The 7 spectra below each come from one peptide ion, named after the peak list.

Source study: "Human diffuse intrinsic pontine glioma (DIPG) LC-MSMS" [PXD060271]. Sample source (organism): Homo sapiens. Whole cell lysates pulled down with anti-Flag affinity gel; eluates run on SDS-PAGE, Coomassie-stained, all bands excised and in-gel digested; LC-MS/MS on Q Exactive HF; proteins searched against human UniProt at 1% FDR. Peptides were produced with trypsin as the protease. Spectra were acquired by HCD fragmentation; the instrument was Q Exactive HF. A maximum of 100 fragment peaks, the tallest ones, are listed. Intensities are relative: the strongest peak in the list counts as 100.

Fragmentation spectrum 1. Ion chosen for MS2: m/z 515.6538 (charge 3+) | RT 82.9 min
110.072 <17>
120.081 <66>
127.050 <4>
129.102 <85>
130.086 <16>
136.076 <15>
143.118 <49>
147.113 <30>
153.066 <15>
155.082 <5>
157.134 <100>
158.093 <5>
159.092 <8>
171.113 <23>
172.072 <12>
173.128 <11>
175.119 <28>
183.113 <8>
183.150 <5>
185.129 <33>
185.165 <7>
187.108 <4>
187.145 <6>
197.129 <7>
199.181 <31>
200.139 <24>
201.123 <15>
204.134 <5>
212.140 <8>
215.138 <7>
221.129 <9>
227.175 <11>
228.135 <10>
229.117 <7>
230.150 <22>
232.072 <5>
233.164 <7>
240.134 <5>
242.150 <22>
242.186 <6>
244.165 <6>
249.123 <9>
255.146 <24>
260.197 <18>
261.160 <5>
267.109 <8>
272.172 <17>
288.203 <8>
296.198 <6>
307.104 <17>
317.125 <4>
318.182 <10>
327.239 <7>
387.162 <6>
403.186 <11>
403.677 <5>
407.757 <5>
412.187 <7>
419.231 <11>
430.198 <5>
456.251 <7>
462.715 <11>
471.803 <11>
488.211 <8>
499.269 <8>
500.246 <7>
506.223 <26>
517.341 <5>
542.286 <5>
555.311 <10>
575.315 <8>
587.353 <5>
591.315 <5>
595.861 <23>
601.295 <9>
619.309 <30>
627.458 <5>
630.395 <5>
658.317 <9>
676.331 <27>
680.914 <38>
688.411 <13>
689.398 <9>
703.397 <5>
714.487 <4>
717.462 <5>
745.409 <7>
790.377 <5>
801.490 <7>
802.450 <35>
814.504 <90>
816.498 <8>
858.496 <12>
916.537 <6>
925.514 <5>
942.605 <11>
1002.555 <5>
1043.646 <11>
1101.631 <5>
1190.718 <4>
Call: ALGIFTKPSLSAVLK, 0.99
Elemental formula: C73H125N17O19; Protein: Sacsin (SACS, Q9NZJ4)
Assigned peaks: 120.081: Imm-F | 129.102: y1-H2O+ | 130.086: y1-NH3+ | 147.113: y1+ | 157.134: a2+ | 185.129: b2+ | 242.150: b3+ | 242.186: y2-H2O+ | 260.197: y2+ | 318.182: internal GIF | 407.757: y8++ | 419.231: internal GIFT | 471.803: y9++ | 555.311: internal PSLSAV | 587.353: y11-NH3++ | 595.861: y11++ | 680.914: y13++ | 814.504: y8+ | 942.605: y9+ | 1043.646: y10+ | 1190.718: y11+

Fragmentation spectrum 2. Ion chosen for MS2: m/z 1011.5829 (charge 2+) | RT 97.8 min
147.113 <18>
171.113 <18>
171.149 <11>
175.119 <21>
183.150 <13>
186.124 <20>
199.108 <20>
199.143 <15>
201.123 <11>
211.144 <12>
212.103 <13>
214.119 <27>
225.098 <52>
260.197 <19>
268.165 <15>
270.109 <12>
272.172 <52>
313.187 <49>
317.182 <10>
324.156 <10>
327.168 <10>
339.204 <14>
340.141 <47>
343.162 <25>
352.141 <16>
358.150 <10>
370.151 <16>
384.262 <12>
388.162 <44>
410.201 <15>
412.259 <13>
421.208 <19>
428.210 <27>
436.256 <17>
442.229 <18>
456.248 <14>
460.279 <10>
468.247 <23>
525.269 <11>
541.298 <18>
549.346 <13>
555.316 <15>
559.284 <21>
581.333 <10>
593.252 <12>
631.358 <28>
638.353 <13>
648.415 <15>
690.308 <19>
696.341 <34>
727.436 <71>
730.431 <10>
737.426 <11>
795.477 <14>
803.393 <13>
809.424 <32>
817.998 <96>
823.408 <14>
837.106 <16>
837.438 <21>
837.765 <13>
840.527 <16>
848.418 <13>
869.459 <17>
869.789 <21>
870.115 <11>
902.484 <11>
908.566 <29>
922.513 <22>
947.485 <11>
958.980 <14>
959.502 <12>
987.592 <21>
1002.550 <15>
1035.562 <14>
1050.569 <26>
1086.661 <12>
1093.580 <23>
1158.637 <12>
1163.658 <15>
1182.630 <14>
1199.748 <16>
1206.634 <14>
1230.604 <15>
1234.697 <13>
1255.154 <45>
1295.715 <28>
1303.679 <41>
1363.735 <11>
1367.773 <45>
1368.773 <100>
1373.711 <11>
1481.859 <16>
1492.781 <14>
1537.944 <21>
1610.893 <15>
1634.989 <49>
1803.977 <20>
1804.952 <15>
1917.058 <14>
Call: HSYPPGAILVFLPGLAEIK, 0.99
Elemental formula: C98H152N22O24; Protein: Putative ATP-dependent RNA helicase DHX57 (DHX57, Q6P158)
Assigned peaks: 147.113: y1+ | 225.098: b2+ | 260.197: y2+ | 268.165: internal LPG | 339.204: internal PGAI | 370.151: b3-H2O+ | 388.162: b3+ | 436.256: internal PPGAI | 460.279: y4+ | 468.247: internal PGLAE | 581.333: internal PGLAEI | 727.436: y7+ | 817.998: y16++ | 823.408: b8+ | 840.527: y8+ | 987.592: y9+ | 1035.562: b10+ | 1086.661: y10+ | 1182.630: b11+ | 1199.748: y11+ | 1295.715: b12+ | 1537.944: y15+ | 1634.989: y16+

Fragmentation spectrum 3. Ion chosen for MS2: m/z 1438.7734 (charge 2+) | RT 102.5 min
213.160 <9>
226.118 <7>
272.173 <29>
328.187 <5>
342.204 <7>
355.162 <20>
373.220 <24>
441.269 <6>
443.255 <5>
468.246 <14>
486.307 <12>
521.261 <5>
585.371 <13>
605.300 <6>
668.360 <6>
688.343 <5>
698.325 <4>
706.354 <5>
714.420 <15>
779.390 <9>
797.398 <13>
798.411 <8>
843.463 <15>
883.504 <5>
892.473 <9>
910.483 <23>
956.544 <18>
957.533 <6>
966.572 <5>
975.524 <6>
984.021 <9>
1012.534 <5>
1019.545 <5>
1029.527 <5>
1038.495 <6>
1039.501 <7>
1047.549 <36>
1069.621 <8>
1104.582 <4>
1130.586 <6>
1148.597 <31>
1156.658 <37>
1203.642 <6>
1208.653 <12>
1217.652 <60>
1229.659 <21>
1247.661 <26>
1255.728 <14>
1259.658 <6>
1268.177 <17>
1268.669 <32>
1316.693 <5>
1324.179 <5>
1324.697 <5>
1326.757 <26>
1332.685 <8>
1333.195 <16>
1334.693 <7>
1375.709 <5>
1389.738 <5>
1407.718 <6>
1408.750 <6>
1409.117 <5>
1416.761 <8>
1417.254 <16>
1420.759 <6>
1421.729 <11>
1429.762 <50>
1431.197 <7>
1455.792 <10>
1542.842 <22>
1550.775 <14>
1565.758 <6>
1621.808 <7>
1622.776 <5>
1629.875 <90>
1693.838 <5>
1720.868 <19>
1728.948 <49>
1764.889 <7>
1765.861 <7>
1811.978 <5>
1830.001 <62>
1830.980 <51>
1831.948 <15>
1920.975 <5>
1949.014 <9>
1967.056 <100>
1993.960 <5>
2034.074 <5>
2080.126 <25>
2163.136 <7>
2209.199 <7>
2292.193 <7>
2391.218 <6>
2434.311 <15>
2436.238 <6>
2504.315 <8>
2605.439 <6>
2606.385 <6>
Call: VLETPQEIHTVSSEAVSLLEEVITPR, 0.99
Elemental formula: C126H210N32O44; Protein: RNA cytidine acetyltransferase (NAT10, Q9H0A0)
Assigned peaks: 213.160: b2+ | 226.118: internal PQ | 272.173: y2+ | 342.204: b3+ | 355.162: internal PQE | 373.220: y3+ | 443.255: b4+ | 468.246: internal PQEI | 486.307: y4+ | 585.371: y5+ | 668.360: b6+ | 706.354: internal PQEIHT | 714.420: y6+ | 779.390: b7-H2O+ | 797.398: b7+ | 843.463: y7+ | 892.473: b8-H2O+ | 910.483: b8+ | 956.544: y8+ | 975.524: y18-NH3++ | 984.021: y18++ | 1029.527: b9-H2O+ | 1047.549: b9+ | 1069.621: y9+ | 1130.586: b10-H2O+ | 1148.597: b10+ | 1156.658: y10+ | 1208.653: y22-H2O++ | 1217.652: y22++ | 1229.659: b11-H2O+ | 1247.661: b11+ | 1255.728: y11+ | 1259.658: y23-NH3++ | 1268.177: y23++ | 1268.669: y23++ isotope | 1316.693: b12-H2O+ | 1324.179: y24-NH3++ | 1326.757: y12+ | 1332.685: y24++ | 1333.195: y24++ isotope | 1334.693: b12+ | 1421.729: b13+ | 1429.762: p-H2O++ | 1455.792: y13+ | 1542.842: y14+ | 1550.775: b14+ | 1621.808: b15+ | 1629.875: y15+ | 1720.868: b16+ | 1728.948: y16+ | 1811.978: y17-H2O+ | 1830.001: y17+ | 1920.975: b18+ | 1949.014: y18-H2O+ | 1967.056: y18+ | 2034.074: b19+ | 2080.126: y19+ | 2163.136: b20+ | 2209.199: y20+ | 2292.193: b21+ | 2391.218: b22+ | 2434.311: y22+ | 2504.315: b23+

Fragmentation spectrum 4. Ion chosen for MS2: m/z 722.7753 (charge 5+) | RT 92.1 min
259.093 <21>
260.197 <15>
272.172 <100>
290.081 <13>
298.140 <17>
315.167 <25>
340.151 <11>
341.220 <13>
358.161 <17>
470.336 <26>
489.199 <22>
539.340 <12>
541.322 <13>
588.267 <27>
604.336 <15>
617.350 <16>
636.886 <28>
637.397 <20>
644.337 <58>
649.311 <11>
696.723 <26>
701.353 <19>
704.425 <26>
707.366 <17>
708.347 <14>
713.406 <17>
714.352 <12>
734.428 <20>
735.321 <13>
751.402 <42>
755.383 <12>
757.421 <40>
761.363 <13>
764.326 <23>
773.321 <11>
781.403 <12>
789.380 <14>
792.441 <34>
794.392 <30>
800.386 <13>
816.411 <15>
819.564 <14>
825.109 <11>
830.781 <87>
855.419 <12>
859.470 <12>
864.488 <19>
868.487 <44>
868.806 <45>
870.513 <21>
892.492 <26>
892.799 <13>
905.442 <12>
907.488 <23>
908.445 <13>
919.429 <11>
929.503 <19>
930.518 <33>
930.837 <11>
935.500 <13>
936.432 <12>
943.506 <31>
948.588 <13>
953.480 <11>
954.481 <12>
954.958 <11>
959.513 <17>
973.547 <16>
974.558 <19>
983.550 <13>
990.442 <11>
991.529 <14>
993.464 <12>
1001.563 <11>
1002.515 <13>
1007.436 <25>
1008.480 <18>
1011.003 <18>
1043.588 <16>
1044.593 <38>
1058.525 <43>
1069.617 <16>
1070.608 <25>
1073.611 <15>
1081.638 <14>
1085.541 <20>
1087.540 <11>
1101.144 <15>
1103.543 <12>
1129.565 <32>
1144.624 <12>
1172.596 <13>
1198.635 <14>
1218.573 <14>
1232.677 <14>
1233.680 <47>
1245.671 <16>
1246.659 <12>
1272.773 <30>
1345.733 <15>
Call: MVEEVFSNAIDC[Propionamide]LSDEDKKLPQVEHVLPLLK, 0.90
Elemental formula: C160H261N39O51S2; Protein: Exosome RNA helicase MTR4 (MTREX, P42285)
Assigned peaks: 260.197: y2+ | 340.151: internal VEE-H2O | 358.161: internal VEE | 470.336: y4+ | 489.199: b4+ | 588.267: b5+ | 636.886: y11++ | 696.723: y18+++ | 734.428: y19+++ | 792.441: y20+++ | 830.781: y21+++ | 868.487: y22+++ | 870.513: y15-NH3++ | 948.588: y8+ | 990.442: b9-NH3+ | 1007.436: b9+ | 1044.593: y18++ | 1101.144: y19++ | 1245.671: y21++ | 1272.773: y11+

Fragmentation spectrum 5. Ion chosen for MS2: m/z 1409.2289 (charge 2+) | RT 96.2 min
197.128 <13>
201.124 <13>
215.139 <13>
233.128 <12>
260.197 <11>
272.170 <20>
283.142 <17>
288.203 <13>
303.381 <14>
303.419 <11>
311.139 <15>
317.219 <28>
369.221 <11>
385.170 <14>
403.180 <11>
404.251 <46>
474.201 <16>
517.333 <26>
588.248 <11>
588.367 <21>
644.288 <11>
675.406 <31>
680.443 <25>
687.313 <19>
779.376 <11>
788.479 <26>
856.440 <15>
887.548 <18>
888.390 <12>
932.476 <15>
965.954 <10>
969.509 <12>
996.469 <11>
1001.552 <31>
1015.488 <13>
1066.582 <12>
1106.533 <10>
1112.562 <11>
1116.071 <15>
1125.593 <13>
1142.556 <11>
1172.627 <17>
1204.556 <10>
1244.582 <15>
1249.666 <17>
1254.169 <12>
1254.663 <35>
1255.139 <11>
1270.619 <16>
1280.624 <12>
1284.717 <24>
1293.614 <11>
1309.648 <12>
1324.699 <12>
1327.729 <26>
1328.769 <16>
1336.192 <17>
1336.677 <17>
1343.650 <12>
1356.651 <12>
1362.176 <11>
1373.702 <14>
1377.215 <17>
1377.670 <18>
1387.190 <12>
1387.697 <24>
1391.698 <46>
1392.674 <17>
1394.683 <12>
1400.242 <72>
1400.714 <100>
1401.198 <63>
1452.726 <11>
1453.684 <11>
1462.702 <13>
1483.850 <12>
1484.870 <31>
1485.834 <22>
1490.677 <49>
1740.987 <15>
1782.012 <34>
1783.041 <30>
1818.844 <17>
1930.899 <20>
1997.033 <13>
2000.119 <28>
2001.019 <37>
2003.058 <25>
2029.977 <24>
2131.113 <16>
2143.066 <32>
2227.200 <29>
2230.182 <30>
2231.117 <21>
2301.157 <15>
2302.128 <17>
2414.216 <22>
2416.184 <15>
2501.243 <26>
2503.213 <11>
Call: FYYNVESC[Propionamide]GSLRPETIVLSALSGLK, 0.99
Elemental formula: C127H201N31O39S; Protein: DNA-directed RNA polymerase II subunit RPB3 (POLR2C, P19387)
Assigned peaks: 197.128: internal TI-H2O | 201.124: internal SL | 215.139: internal TI | 260.197: y2+ | 283.142: a2+ | 311.139: b2+ | 317.219: y3+ | 404.251: y4+ | 474.201: b3+ | 517.333: y5+ | 588.248: b4+ | 588.367: y6+ | 675.406: y7+ | 687.313: b5+ | 788.479: y8+ | 887.548: y9+ | 965.954: b16++ | 1001.552: y19++ | 1015.488: b17++ | 1106.533: b19-H2O++ | 1142.556: b20-NH3++ | 1172.627: y22++ | 1254.169: y23++ | 1254.663: y23++ isotope | 1270.619: b23-H2O++ | 1336.192: b24++ | 1400.242: p-H2O++ | 1400.714: p-NH3++ | 1490.677: b12+ | 1740.987: y17+ | 1930.899: b16+ | 2029.977: b17+ | 2131.113: y20+ | 2143.066: b18+ | 2230.182: y21+ | 2301.157: b20+ | 2414.216: b21+ | 2501.243: b22+

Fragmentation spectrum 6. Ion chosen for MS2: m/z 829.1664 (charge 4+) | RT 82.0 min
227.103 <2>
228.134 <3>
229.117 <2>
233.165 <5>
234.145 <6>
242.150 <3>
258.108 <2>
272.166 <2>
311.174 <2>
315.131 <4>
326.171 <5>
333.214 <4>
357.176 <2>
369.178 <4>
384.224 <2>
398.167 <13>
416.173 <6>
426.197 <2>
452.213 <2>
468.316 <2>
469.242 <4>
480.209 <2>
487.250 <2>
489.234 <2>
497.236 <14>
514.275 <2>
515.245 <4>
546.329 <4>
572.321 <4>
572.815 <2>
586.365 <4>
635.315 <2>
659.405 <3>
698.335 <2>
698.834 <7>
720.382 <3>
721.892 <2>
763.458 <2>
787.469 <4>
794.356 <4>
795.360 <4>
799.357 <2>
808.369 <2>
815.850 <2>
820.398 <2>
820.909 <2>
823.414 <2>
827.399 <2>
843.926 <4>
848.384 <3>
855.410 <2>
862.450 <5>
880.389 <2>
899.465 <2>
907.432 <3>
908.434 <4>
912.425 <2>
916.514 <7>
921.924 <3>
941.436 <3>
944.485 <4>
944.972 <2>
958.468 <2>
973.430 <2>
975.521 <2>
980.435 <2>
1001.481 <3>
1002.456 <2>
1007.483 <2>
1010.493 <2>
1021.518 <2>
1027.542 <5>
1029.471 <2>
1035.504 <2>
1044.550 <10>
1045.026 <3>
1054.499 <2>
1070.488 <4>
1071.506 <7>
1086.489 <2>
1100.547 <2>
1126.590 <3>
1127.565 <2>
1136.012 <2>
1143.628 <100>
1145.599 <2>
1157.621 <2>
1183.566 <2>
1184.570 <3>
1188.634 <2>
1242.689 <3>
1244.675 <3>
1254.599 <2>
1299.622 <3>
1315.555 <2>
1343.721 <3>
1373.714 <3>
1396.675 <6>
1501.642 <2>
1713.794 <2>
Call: LVSSSNAMENASHQASVQVESLQEQLNVVSK, 0.90
Elemental formula: C137H229N41O52S; Protein: Thyroid receptor-interacting protein 11 (TRIP11, Q15643)
Assigned peaks: 234.145: y2+ | 333.214: y3+ | 514.275: y9-NH3++ | 546.329: y5+ | 659.405: y6+ | 787.469: y7+ | 799.357: b16-NH3++ | 848.384: b17-H2O++ | 912.425: b18-H2O++ | 916.514: y8+ | 1027.542: y9-NH3+ | 1044.550: y9+ | 1070.488: b21-NH3++ | 1086.489: b11-H2O+ | 1244.675: y11+ | 1373.714: y12+ | 1713.794: b17+

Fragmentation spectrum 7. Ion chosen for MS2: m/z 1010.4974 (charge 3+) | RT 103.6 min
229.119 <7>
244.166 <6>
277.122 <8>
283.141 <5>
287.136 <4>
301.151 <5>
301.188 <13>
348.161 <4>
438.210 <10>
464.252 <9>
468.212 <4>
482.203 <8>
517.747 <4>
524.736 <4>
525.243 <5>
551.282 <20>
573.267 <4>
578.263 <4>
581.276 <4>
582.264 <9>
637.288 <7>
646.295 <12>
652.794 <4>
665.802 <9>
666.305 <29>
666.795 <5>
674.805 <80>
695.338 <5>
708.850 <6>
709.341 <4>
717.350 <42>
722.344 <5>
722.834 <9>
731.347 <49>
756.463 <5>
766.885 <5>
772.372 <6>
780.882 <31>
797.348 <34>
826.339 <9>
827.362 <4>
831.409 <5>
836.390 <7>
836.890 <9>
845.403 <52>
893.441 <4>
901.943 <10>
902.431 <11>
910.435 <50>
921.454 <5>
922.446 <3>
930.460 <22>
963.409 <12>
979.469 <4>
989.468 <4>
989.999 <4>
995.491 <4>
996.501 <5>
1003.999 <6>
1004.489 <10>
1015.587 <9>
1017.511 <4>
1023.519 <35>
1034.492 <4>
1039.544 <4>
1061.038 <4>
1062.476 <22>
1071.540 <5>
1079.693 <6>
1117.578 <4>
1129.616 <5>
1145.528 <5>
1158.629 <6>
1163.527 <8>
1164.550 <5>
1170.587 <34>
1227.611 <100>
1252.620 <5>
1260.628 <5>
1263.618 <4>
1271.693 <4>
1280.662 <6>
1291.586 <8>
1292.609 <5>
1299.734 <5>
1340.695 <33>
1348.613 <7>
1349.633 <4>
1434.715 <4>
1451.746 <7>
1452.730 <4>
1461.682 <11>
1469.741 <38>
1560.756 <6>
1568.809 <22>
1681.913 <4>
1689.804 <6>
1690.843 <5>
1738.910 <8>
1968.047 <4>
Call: NSVHSWDHVTQGLVELGFILMDSYGPK, 0.99
Elemental formula: C137H205N35O41S; Protein: Fanconi anemia group I protein (FANCI, Q9NVI1)
Assigned peaks: 229.119: internal VE | 244.166: y2+ | 283.141: b3-H2O+ | 287.136: internal TQG | 301.151: b3+ | 301.188: y3+ | 438.210: b4+ | 464.252: y4+ | 482.203: b8++ | 525.243: b5+ | 551.282: y5+ | 573.267: b10-H2O++ | 582.264: b10++ | 637.288: b11-H2O++ | 646.295: b11++ | 665.802: b12-H2O++ | 666.305: y6+ | 674.805: b12++ | 722.344: b13-H2O++ | 722.834: b13-NH3++ | 731.347: b13++ | 772.372: b14-NH3++ | 780.882: b14++ | 797.348: y7+ | 826.339: b7+ | 836.390: b15-H2O++ | 836.890: b15-NH3++ | 845.403: b15++ | 893.441: b16-NH3++ | 901.943: b16++ | 910.435: y8+ | 921.454: b17-H2O++ | 930.460: b17++ | 963.409: b8+ | 1003.999: b18++ | 1004.489: p-H2O+++ | 1023.519: y9+ | 1062.476: b9+ | 1145.528: b10-H2O+ | 1163.527: b10+ | 1170.587: y10+ | 1227.611: y11+ | 1291.586: b11+ | 1340.695: y12+ | 1348.613: b12+ | 1461.682: b13+ | 1469.741: y13+ | 1560.756: b14+ | 1568.809: y14+ | 1689.804: b15+ | 1738.910: y16+